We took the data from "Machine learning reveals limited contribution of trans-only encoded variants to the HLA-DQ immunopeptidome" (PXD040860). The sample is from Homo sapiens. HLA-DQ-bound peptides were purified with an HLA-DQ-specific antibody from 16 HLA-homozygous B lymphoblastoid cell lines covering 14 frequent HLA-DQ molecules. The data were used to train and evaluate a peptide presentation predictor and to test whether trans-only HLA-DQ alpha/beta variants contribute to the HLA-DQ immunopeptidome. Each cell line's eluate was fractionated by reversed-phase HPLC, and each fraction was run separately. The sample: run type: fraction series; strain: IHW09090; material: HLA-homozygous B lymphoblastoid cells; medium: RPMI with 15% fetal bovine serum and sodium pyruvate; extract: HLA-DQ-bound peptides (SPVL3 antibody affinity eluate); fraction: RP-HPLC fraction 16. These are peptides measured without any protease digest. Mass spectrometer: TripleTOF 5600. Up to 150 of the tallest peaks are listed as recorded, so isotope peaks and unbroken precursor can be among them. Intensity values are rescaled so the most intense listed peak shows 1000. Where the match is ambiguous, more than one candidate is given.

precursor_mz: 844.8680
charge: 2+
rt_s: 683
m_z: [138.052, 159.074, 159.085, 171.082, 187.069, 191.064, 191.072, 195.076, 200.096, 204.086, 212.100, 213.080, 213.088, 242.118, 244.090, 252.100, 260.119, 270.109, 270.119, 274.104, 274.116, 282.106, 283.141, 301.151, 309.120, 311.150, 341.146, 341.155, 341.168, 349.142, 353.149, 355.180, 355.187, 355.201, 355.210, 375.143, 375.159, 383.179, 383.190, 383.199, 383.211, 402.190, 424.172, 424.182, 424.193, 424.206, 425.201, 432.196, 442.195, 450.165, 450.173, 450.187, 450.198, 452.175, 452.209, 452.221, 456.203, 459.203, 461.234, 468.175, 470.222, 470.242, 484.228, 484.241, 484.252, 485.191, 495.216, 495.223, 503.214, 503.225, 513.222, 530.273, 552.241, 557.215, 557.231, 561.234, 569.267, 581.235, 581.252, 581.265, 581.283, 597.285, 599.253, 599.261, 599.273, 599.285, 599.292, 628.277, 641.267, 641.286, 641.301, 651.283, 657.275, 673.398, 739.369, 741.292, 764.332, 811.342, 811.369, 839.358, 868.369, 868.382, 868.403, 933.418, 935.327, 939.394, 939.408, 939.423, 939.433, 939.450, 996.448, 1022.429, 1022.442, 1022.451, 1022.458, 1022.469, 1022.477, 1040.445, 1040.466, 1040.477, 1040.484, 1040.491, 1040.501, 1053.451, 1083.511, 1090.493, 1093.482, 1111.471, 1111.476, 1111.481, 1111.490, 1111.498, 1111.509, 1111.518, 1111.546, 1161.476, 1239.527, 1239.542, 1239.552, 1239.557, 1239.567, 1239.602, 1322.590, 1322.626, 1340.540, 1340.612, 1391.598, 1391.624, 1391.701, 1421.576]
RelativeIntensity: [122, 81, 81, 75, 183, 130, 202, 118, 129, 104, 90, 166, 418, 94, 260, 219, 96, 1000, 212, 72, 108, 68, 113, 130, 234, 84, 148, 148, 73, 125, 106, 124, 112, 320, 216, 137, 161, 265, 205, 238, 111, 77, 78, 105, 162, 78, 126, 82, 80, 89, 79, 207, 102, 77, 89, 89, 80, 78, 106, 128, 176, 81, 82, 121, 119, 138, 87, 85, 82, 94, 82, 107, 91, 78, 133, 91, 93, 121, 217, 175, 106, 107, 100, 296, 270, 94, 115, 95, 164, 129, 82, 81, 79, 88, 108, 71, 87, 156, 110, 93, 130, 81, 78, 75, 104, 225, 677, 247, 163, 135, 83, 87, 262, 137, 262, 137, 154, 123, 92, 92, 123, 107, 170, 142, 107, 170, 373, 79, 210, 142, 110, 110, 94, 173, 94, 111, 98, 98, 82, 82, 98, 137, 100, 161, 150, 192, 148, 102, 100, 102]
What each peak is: y(2) (191.064); y(4) (349.142); y(5) (450.187); b(2) (213.088); b(3) (270.109); b(4) (383.190); b(5) (470.222); b(6) (599.273); b(8) (811.342); b(9) (868.369); b(10) (939.408); b(11) (1040.445); b(12) (1111.490); b(13) (1239.542); b(14) (1340.612); y(3)-H2O (244.090); b(2)-H2O (195.076); b(3)-H2O (252.100); b(5)-H2O (452.209); b(6)-H2O (581.252); b(11)-H2O (1022.442); b(12)-H2O (1093.482); b(14)-H2O (1322.590); a(3) (242.118); a(4) (355.201); internal-SAD (274.104); internal-TAQ-H2O (283.141); internal-TAQ (301.151); internal-PDGA (341.146); internal-PDGAT (442.195); internal-PGISE (484.241)
Top hit: DPGISEPDGATAQTSADG
ID confidence: confident, 99%
Modified residues: none
Formula: C67H105N19O32
Theoretical neutral mass: 1687.7173 Da
Precursor error: +2.5 ppm
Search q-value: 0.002
Protein match: Melanoma-associated antigen D1 (MAGED1, Q9Y5V3)
Order not fixed by the main ion series: D1-P2, P7-D8, S15-A16, D17-G18